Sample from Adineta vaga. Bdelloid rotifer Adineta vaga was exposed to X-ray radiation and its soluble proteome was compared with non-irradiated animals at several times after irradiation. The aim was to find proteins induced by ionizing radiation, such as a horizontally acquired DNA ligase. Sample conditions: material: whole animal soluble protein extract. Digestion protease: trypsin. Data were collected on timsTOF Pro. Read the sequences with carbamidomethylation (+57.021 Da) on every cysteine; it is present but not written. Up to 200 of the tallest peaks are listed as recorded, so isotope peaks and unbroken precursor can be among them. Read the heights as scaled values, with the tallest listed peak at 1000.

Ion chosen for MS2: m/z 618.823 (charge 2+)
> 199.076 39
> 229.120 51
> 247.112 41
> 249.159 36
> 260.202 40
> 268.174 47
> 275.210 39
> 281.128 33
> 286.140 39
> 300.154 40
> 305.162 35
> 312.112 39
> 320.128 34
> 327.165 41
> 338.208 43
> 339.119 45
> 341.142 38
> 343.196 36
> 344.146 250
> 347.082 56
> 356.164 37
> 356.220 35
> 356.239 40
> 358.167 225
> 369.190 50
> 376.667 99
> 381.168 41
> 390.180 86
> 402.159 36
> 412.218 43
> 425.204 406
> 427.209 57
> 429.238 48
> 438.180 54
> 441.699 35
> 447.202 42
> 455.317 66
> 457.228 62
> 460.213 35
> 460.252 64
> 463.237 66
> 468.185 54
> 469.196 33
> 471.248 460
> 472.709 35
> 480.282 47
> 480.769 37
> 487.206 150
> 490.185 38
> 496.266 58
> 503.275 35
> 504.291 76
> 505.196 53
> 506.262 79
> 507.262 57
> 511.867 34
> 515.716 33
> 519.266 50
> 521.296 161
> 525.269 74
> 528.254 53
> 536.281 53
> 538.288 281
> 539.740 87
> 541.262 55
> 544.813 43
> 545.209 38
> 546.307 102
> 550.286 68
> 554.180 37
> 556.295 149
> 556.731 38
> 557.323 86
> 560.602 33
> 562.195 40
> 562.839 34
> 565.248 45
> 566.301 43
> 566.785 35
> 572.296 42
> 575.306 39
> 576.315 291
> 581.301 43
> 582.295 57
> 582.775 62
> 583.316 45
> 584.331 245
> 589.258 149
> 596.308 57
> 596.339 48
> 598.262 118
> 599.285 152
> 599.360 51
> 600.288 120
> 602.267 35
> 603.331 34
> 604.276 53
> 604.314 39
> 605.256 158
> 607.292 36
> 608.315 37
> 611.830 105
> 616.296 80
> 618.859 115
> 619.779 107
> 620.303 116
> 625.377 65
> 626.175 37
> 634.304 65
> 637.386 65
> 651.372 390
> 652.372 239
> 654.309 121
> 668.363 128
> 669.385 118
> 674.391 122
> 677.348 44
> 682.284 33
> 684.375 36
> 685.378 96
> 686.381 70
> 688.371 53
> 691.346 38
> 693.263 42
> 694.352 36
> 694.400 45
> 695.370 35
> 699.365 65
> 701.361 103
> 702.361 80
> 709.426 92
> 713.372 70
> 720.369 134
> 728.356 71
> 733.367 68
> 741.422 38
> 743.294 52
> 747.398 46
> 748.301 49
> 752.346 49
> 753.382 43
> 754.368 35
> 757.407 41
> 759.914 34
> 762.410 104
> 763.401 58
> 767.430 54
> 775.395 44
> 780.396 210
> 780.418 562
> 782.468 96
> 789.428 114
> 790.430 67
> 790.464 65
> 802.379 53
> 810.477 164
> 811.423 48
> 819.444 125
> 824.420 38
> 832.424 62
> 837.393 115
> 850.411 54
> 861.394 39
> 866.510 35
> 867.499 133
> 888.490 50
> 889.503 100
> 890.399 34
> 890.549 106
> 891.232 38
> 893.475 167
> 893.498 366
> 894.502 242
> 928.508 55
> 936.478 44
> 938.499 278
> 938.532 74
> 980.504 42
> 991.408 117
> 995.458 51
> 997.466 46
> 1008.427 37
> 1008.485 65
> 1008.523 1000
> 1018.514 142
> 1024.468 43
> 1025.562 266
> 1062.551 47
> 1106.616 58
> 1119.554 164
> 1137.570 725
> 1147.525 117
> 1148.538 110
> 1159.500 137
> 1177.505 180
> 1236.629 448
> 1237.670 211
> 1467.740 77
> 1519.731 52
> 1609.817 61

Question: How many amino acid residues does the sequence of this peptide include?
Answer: It contains 10 residues.

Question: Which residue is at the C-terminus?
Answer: Lysine, written K.

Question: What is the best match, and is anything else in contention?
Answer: VEDIELIYDK
Posterior probability: 0.99

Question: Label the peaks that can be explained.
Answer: 229.120 is b2, 338.208 is int. IEL-H2O, 344.146 is b3, 356.220 is int. IEL, 425.204 is y3, 429.238 is a4, 457.228 is b4, 471.248 is int. DIEL, 487.206 is int. EDIE, 538.288 is y4, 651.372 is y5, 652.372 is y5 13C, 699.365 is b6, 762.410 is y6-H2O, 780.418 is y6, 893.498 is y7, 894.502 is y7 13C, 1008.523 is y8, 1119.554 is y9-H2O, 1137.570 is y9

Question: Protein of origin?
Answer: trimethyllysine dioxygenase (EDS130_LOCUS10484, A0A814Q9X7, Adineta ricciae), residues 128 to 137 (other genes whose proteins hold it: 1).

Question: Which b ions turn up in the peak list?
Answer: b2, b3, b4 and b6.

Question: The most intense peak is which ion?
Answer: The signal at m/z 1008.523 is annotated y8: the last 8 residues (DIELIYDK), charge 1+.

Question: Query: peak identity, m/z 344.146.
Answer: The ion observed at m/z 344.146 is b3. It represents the first 3 residues (VED), charge 1+.